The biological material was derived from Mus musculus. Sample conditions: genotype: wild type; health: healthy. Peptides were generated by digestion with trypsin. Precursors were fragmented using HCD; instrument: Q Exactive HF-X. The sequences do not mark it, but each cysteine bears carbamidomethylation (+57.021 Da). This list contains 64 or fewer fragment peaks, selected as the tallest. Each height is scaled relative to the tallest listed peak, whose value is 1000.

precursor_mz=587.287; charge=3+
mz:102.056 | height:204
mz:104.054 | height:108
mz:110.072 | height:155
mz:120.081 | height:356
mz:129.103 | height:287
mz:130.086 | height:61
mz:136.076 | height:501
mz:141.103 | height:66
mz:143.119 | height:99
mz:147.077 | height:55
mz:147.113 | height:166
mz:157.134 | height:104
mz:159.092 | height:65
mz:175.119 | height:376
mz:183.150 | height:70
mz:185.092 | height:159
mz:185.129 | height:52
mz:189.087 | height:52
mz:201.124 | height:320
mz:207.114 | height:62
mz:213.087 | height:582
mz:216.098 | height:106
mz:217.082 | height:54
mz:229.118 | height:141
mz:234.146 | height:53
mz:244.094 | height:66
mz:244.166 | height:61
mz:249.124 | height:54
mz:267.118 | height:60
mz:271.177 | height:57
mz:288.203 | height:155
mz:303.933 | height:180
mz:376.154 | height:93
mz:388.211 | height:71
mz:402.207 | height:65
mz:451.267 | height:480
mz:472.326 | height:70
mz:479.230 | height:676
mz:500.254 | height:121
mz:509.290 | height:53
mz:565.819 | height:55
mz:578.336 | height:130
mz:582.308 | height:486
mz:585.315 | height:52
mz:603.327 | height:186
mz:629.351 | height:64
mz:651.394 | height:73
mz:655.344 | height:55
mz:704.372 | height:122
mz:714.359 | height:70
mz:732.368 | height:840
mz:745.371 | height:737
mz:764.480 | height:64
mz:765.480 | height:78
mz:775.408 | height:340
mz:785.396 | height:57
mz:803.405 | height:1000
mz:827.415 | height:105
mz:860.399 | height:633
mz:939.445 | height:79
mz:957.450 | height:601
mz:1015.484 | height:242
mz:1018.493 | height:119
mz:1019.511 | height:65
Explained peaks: imm(E) = 102.056, imm(M) = 104.054, imm(F) = 120.081, imm(Y) = 136.076, a2 = 143.119, y1 = 175.119, int(PD-CO) = 185.092, int(PD) = 213.087, y2-NH3 = 271.177, y2 = 288.203, int(PDY) = 376.154, b7^2 = 402.207, y3 = 451.267, y7^2 = 479.230, y4 = 582.308, b5-H2O = 585.315, b5 = 603.327, a6 = 704.372, b6-H2O = 714.359, b6 = 732.368, y5 = 745.371, a7 = 775.408, b7-H2O = 785.396, b7 = 803.405, y6 = 860.399, y7-H2O = 939.445, y7 = 957.450, b9 = 1015.484
Proposed sequence: GLRFEEAPDYMYLR
Reliability: high, 99%
Share of listed intensity explained: 73% | Backbone bonds with an ion: 9 of 13 | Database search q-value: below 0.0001 | Residues whose order the peaks leave open: G1-E5